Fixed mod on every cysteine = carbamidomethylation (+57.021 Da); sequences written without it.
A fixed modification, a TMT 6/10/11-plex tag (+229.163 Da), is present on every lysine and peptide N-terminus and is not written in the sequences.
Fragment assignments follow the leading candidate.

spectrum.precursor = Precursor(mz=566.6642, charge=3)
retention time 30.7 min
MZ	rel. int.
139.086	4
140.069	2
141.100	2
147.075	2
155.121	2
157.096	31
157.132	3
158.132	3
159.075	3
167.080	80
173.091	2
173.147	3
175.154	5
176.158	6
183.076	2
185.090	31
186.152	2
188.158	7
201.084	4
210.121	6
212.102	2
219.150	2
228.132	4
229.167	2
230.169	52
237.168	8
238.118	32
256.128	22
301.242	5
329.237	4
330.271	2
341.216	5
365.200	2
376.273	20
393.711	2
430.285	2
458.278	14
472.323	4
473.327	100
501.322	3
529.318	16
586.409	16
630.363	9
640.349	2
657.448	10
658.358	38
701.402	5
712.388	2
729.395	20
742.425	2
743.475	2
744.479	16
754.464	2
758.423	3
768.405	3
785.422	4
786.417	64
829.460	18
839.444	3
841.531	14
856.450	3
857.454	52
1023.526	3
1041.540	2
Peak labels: 157.096 = int PS-CO, 159.075 = int SA, 167.080 = int PS-H2O, 185.090 = int PS, 230.169 = cleaved tag, 237.168 = y(2)++, 238.118 = int APS-H2O, 256.128 = int APS, 301.242 = a(1), 329.237 = b(1), 376.273 = y(1), 430.285 = a(2), 458.278 = b(2), 473.327 = y(2), 501.322 = a(3), 529.318 = b(3), 586.409 = y(3), 630.363 = a(4), 640.349 = b(4)-H2O, 657.448 = y(4), 658.358 = b(4), 701.402 = a(5), 729.395 = b(5), 744.479 = y(5), 758.423 = a(6), 768.405 = b(6)-H2O, 786.417 = b(6), 829.460 = a(7), 839.444 = b(7)-H2O, 841.531 = y(6), 857.454 = b(7), 1023.526 = b(9)-H2O, 1041.540 = b(9)
Match: VEAEAGAPSALPK - near certain, 99%
Modifications: only the fixed ones
Chemical formula: C70[13C]8H130N16[15N]2O23
Backbone bonds with an ion: 12 of 12
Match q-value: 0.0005
Measured neutral mass: 1696.971 Da

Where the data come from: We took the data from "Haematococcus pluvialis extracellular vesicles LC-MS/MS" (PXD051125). The sample: organism: Haematococcus pluvialis; material: extracellular vesicles from culture medium; treatment: high light (350 µmol/m2/s) and sodium acetate (45 mM) stress; extract: exosome protein extraction kit, tryptic peptides; method: TMT labelling, HPLC fractionation, LC-MS/MS. The proteins had been digested by trypsin.